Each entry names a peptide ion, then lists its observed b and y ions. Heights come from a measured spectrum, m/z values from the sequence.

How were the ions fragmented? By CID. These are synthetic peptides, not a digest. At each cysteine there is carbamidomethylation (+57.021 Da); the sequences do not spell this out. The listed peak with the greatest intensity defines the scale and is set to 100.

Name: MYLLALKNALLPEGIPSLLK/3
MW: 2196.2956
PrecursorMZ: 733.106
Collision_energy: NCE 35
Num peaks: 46
260.197 1 y2
279.186 1 y5++
295.111 1 b2
364.239 1 y7++
373.281 1 y3
408.195 2 b3
417.251 1 b7++
460.313 1 y4
474.273 1 b8++
477.287 100 y9++
509.791 5 b9++
521.279 2 b4
533.829 12 y10++
557.366 18 y5
566.333 14 b10++
590.371 2 y11++
592.316 2 b5
622.875 34 b11++
625.890 1 y12++
670.450 6 y6
671.402 6 b12++
682.911 3 y13++
705.400 9 b6
727.471 3 y7
746.958 1 y14++
803.501 1 y15++
820.976 5 b15++
833.495 3 b7
856.514 4 y8
869.502 2 b16++
895.561 2 y17++
913.018 2 b17++
947.538 1 b8
952.103 2 y18++
953.567 59 y9
969.560 4 b18++
1018.575 3 b9
1026.102 2 b19++
1033.635 1 y19++
1066.651 4 y10
1131.659 14 b10
1179.735 1 y11
1244.744 33 b11
1250.772 1 y12
1364.815 1 y13
1640.944 1 b15

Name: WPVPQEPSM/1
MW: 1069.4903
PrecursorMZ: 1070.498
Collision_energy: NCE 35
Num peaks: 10
334.143 4 y3
383.208 3 b3
463.186 4 y4
591.244 4 y5
608.319 3 b5
688.297 100 y6
737.362 35 b6
787.365 15 y7
884.418 4 y8
921.446 8 b8

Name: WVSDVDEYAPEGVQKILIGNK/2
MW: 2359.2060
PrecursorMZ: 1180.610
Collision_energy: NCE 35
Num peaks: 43
373.187 1 b3
431.261 6 y4
488.214 2 b4
535.340 1 y10++
544.345 8 y5
587.282 2 b5
648.388 3 y12++
657.429 6 y6
683.906 1 y13++
702.309 4 b6
765.438 2 y14++
785.524 5 y7
829.959 4 y15++
831.352 3 b7
852.399 1 b15++
887.473 3 y16++
908.941 1 b16++
913.583 7 y8
937.007 12 y17++
965.483 1 b17++
994.415 11 b8
994.520 11 y18++
1012.651 3 y9
1050.536 3 b19++
1065.452 11 b9
1069.673 19 y10
1087.571 3 y20++
1107.557 2 b20++
1162.505 8 b10
1198.715 2 y11
1291.548 4 b11
1295.768 100 y12
1348.569 3 b12
1366.805 34 y13
1447.638 3 b13
1529.869 16 y14
1575.696 2 b14
1658.911 13 y15
1703.791 2 b15
1773.938 7 y16
1816.875 9 b16
1873.007 2 y17
1929.959 8 b17

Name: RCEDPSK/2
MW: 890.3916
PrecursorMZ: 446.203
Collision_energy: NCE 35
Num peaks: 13
147.113 9 y1
234.145 5 y2
288.137 4 y5++
317.139 7 b2
331.198 83 y3
368.153 32 y6++
373.150 6 b6++
446.182 2 b3
446.225 2 y4
561.209 100 b4
575.267 3 y5
658.261 4 b5
745.293 10 b6

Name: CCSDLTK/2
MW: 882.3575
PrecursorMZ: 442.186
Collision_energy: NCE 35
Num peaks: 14
147.113 18 y1
238.639 1 y4++
248.160 24 y2
282.155 2 y5++
321.069 27 b2
361.245 44 y3
362.171 13 y6++
408.101 8 b3
476.271 22 y4
523.128 27 b4
563.304 100 y5
636.212 21 b5
723.334 10 y6
737.259 15 b6

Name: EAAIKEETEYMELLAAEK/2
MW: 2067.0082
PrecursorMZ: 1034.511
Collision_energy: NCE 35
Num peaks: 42
347.193 8 y3
385.208 6 b4
418.230 18 y4
501.243 1 b9++
513.303 4 b5
531.314 14 y5
534.276 1 y9++
582.775 1 b10++
642.346 10 b6
644.398 17 y6
648.295 2 b11++
649.321 1 y11++
712.816 10 b12++
769.358 10 b13++
771.388 14 b7
773.440 19 y7
778.363 1 y13++
825.900 5 b14++
842.411 80 y14++
861.419 3 b15++
872.436 7 b8
898.953 41 y15++
904.481 29 y8
934.471 26 y16++
969.990 14 y17++
1001.479 18 b9
1067.544 47 y9
1164.542 9 b10
1196.587 29 y10
1295.582 8 b11
1297.634 55 y11
1424.625 11 b12
1426.677 57 y12
1537.709 22 b13
1555.720 100 y13
1650.793 16 b14
1683.815 39 y14
1721.830 9 b15
1792.867 7 b16
1796.899 3 y15
1867.936 1 y16
1921.910 5 b17

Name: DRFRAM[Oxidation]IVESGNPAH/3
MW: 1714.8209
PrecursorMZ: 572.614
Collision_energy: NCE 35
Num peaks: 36
210.106 1 b3++
227.114 1 y2
248.119 1 y5++
272.135 1 b2
288.156 1 b4++
324.167 3 y3
397.192 1 b6++
419.204 1 b3
438.210 1 y4
453.734 1 b7++
495.231 1 y5
503.269 1 b8++
535.750 4 y10++
567.790 1 b9++
575.305 1 b4
582.263 1 y6
611.306 1 b10++
639.817 4 b11++
646.342 1 b5
649.320 2 y12++
696.838 44 b12++
711.306 1 y7
745.364 2 b13++
780.883 100 b14++
793.377 1 b6
810.374 1 y8
906.461 1 b7
923.458 1 y9
1005.530 1 b8
1070.494 1 y10
1134.572 1 b9
1141.531 1 y11
1221.604 1 b10
1278.626 1 b11
1297.632 1 y12
1392.669 1 b12

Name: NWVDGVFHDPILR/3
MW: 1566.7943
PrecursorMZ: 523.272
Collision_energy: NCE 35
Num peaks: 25
175.119 2 y1
201.147 1 y3++
249.674 1 y4++
288.203 1 y2
301.130 21 b2
307.187 1 y5++
375.716 2 y6++
400.198 6 b3
401.287 2 y3
449.251 7 y7++
478.225 1 b8++
498.340 20 y4
498.785 9 y8++
515.225 4 b4
527.296 5 y9++
572.246 1 b5
584.809 44 y10++
613.367 4 y5
634.343 100 y11++
640.807 1 b11++
671.315 1 b6
750.426 2 y6
818.383 1 b7
897.494 1 y7
955.442 1 b8

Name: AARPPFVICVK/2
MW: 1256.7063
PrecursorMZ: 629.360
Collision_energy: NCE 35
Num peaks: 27
246.181 9 y2
247.148 2 b5++
299.183 23 b3
320.682 1 b6++
370.216 9 b7++
383.220 1 y6++
396.235 1 b4
406.212 31 y3
426.758 15 b8++
431.746 2 y7++
480.273 13 y8++
493.288 4 b5
506.773 32 b9++
519.296 40 y4
556.308 21 b10++
558.323 9 y9++
593.842 8 y10++
618.364 6 y5
640.357 11 b6
739.425 100 b7
765.433 3 y6
852.509 64 b8
862.486 3 y7
959.538 55 y8
1012.540 35 b9
1111.608 44 b10
1115.639 1 y9

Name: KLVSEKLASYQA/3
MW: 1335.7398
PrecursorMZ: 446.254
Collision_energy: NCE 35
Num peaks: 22
171.131 1 b3++
214.647 1 b4++
218.114 5 y2
242.186 1 b2
279.168 1 b5++
341.255 6 b3
343.216 4 b6++
381.177 3 y3
390.716 1 y7++
399.758 5 b7++
428.287 18 b4
435.276 65 b8++
455.237 1 y8++
468.209 7 y4
478.792 13 b9++
539.246 1 y5
557.329 7 b5
560.324 100 b10++
652.330 1 y6
685.424 1 b6
780.425 1 y7
1119.641 1 b10

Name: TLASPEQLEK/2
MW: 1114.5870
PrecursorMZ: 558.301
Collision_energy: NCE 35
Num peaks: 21
215.139 26 b2
276.155 4 y2
286.176 10 b3
323.674 1 y5++
372.200 7 y6++
373.208 12 b4
389.239 4 y3
415.716 2 y7++
451.235 7 y8++
470.261 1 b5
507.777 2 y9++
517.298 2 y4
599.304 2 b6
646.341 1 y5
727.362 3 b7
743.393 41 y6
830.425 35 y7
840.446 5 b8
901.463 100 y8
969.489 7 b9
1014.547 1 y9

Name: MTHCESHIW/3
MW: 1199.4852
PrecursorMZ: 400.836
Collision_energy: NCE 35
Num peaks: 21
185.581 1 b3++
205.097 18 y1
233.095 1 b2
265.596 1 b4++
318.181 11 y2
330.117 2 b5++
370.154 4 b3
373.633 1 b6++
416.176 13 y6++
442.163 33 b7++
455.240 1 y3
484.706 27 y7++
498.705 45 b8++
530.185 1 b4
535.230 100 y8++
542.272 6 y4
659.228 1 b5
671.315 1 y5
746.260 1 b6
831.345 4 y6
883.319 3 b7